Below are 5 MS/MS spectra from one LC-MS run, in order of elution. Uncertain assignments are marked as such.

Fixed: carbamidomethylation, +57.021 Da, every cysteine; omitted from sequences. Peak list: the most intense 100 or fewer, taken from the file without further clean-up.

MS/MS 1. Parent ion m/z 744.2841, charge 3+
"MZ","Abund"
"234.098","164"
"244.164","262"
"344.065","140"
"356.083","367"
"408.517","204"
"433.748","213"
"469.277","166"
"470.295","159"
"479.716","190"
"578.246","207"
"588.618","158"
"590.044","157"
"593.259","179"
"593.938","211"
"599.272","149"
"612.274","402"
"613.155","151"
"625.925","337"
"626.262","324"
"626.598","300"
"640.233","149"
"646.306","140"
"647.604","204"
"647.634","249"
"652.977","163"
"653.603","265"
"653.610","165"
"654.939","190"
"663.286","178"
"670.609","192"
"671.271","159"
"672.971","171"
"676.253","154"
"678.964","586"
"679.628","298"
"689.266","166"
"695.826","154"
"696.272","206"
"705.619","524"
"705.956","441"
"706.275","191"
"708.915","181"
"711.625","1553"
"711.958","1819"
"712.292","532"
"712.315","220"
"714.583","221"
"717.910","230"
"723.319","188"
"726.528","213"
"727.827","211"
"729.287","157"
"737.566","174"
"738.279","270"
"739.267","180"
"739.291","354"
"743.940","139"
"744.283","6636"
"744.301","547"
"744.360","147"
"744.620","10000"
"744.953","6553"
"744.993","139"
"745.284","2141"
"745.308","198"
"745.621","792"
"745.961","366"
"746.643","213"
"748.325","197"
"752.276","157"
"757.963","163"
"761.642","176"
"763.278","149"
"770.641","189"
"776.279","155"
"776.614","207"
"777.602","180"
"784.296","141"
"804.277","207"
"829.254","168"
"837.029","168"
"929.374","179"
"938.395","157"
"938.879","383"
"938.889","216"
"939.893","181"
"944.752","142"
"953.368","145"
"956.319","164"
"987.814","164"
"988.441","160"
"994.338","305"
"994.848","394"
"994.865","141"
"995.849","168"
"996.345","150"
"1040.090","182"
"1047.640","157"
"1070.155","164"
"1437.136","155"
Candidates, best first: not identified

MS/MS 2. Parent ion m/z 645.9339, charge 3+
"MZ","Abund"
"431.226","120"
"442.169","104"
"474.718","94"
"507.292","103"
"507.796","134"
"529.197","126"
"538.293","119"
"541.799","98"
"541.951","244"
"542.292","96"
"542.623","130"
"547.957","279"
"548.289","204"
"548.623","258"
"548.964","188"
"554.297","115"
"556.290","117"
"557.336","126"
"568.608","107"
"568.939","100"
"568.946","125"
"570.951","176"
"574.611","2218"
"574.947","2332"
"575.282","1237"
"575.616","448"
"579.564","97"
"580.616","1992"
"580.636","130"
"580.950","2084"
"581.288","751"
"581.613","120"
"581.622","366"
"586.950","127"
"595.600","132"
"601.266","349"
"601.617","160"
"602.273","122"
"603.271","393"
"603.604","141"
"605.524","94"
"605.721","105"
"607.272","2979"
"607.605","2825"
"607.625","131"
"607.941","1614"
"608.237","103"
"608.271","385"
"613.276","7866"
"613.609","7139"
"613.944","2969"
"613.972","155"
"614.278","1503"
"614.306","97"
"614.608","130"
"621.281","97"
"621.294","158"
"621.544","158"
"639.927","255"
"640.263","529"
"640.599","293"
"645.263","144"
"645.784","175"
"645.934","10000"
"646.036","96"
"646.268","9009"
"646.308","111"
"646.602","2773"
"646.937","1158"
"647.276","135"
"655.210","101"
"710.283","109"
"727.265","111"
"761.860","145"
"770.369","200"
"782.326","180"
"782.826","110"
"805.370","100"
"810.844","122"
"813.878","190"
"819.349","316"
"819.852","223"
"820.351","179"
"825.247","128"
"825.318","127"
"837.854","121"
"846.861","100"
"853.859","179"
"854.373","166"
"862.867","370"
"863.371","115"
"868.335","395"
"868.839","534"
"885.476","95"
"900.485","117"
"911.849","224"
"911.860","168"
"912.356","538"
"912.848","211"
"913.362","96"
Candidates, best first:
1) LSSLRAS(ph)TSKS(ph)ESS(ph)QK - speculative
2) LSSLRASTS(ph)KS(ph)ESS(ph)QK - speculative
3) LSSLRAST(ph)SKS(ph)ESS(ph)QK - speculative
4) LSSLRAS(ph)TSKS(ph)ES(ph)SQK - speculative
The doubt is over which residue is modified.
What each peak is for the first candidate: 431.226 -> y4-98, 442.169 -> y3, 507.292 -> b10-98^2+, 529.197 -> y4, 556.290 -> b10^2+, 557.336 -> b5, 605.721 -> y10-98^2+, 608.237 -> y15^3+, 613.276 -> precursor-98^3+, 613.609 -> precursor-98^3+ iso1, 613.944 -> precursor-98^3+ iso2, 614.278 -> precursor-98^3+ iso3, 639.927 -> precursor-18^3+, 640.263 -> precursor-17^3+, 640.599 -> precursor-17^3+ iso1, 645.934 -> precursor^3+, 646.268 -> precursor^3+ iso1, 646.602 -> precursor^3+ iso2, 646.937 -> precursor^3+ iso3, 727.265 -> y6-98, 782.326 -> b14-98^2+, 782.826 -> b14-98^2+ iso1, 819.349 -> y14-98^2+, 819.852 -> y14-98^2+ iso1, 820.351 -> y14-98^2+ iso2, 825.247 -> y6, 862.867 -> y15-98^2+, 863.371 -> y15-98^2+ iso1, 868.335 -> y14^2+, 868.839 -> y14^2+ iso1, 885.476 -> b9-98, 911.849 -> y15^2+

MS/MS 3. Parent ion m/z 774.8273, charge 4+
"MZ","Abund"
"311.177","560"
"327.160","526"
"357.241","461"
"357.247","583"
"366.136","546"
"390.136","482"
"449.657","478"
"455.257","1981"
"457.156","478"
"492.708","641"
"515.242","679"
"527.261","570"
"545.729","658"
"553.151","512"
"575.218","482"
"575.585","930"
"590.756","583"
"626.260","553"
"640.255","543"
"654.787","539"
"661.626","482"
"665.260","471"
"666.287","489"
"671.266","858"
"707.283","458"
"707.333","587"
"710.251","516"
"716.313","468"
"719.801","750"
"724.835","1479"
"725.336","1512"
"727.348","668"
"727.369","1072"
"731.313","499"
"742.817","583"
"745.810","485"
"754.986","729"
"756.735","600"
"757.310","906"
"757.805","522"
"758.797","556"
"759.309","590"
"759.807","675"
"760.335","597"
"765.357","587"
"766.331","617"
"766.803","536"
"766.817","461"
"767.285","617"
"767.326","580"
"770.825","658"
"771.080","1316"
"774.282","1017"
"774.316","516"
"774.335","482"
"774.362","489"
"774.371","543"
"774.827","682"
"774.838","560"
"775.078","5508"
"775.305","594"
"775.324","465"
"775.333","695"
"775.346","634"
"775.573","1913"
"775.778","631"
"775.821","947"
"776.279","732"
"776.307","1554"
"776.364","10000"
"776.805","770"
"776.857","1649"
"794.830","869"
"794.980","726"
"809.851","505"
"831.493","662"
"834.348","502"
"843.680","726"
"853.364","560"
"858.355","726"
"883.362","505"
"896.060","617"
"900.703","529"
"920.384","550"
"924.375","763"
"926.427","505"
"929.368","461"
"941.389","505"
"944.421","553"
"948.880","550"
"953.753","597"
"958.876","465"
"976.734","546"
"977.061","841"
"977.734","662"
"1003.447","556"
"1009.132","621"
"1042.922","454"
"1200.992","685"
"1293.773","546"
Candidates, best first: no peptide assigned

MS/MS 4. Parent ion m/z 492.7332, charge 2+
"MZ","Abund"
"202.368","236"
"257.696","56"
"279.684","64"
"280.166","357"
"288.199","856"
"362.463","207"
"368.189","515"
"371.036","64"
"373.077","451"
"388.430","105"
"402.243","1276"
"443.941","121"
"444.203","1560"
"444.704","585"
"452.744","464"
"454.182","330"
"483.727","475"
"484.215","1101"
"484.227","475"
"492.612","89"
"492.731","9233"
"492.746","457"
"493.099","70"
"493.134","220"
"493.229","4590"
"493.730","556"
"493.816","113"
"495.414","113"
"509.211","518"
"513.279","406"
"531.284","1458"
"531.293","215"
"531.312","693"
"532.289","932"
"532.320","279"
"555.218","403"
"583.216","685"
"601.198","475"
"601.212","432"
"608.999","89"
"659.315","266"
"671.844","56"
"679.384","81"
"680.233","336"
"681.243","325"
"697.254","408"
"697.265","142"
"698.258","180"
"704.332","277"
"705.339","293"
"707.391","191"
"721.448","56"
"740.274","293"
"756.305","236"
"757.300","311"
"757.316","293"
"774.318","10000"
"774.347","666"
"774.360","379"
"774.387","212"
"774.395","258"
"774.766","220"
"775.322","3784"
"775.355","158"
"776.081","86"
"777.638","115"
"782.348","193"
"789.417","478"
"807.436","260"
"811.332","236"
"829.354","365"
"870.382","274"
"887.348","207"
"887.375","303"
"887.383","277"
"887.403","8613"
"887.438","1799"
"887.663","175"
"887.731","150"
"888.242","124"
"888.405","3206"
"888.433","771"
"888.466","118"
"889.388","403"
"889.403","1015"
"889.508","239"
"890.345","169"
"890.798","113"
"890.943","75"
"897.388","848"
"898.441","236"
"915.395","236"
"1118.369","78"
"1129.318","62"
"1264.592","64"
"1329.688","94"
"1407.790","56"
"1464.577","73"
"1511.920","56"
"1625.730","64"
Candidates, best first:
1) PLY(ph)ENLR - firm
Modified residues: phosphorylation on Y3; Bonds covered: 5 of 6; Protein match: Serine/threonine-protein kinase VRK1 (VRK1, Q99986); Position in protein: 315-321; Organism: Homo sapiens
What each peak is: 288.199 -> y2, 373.077 -> internal Y(ph)E, 402.243 -> y3, 444.203 -> y6^2+, 444.704 -> y6^2+ iso1, 454.182 -> b3, 483.727 -> precursor-18^2+, 484.215 -> precursor-17^2+, 484.227 -> precursor-18^2+ iso1, 492.731 -> precursor^2+, 513.279 -> y4-18, 531.284 -> y4, 532.289 -> y4 iso1, 555.218 -> a4, 583.216 -> b4, 680.233 -> b5-17, 697.254 -> b5, 698.258 -> b5 iso1, 756.305 -> y5-18, 757.300 -> y5-17, 774.318 -> y5, 870.382 -> y6-17, 887.403 -> y6

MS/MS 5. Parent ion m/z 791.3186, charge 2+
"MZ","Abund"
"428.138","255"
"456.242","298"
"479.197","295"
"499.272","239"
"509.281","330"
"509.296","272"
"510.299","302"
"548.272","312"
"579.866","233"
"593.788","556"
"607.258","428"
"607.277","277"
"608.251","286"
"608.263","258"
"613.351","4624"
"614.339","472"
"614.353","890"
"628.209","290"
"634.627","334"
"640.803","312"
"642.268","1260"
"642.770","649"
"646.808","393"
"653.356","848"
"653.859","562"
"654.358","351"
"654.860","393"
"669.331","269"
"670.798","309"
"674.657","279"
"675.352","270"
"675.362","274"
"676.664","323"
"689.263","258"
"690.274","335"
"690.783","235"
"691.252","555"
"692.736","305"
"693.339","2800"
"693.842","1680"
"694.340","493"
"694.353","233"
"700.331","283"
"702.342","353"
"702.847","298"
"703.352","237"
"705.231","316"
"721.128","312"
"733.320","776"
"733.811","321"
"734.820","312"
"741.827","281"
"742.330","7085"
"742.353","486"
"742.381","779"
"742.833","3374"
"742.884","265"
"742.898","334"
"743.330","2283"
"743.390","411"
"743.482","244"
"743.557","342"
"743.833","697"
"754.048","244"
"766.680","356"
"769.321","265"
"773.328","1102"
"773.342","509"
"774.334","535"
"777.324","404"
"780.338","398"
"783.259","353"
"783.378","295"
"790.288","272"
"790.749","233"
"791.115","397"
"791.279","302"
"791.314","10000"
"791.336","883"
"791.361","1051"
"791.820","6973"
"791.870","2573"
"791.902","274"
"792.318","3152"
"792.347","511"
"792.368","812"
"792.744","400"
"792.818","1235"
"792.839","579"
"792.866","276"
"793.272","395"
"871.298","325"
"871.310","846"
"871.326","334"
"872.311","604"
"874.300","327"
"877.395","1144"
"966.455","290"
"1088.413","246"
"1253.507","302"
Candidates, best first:
1) SLS(ph)RT(ph)PS(ph)PPPFR - speculative
What each peak is: 499.272 -> y4-17, 607.258 -> b5-98, 608.263 -> b5-98 iso1, 613.351 -> y5, 614.353 -> y5 iso1, 642.268 -> y10-98^2+, 642.770 -> y10-98^2+ iso1, 691.252 -> y10^2+, 705.231 -> b5, 742.330 -> precursor-98^2+, 742.833 -> precursor-98^2+ iso1, 743.330 -> precursor-98^2+ iso2, 780.338 -> y6, 791.314 -> precursor^2+, 791.820 -> precursor^2+ iso1, 792.318 -> precursor^2+ iso2, 871.310 -> b7-98, 872.311 -> b7-98 iso1, 877.395 -> y7

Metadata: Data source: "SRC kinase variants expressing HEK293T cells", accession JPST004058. In terms of species, the sample is from Homo sapiens. Sample conditions: strain: HEK293T; material: cell lysate; extract: TiO2 phosphopeptide enrichment. For digestion, trypsin was used.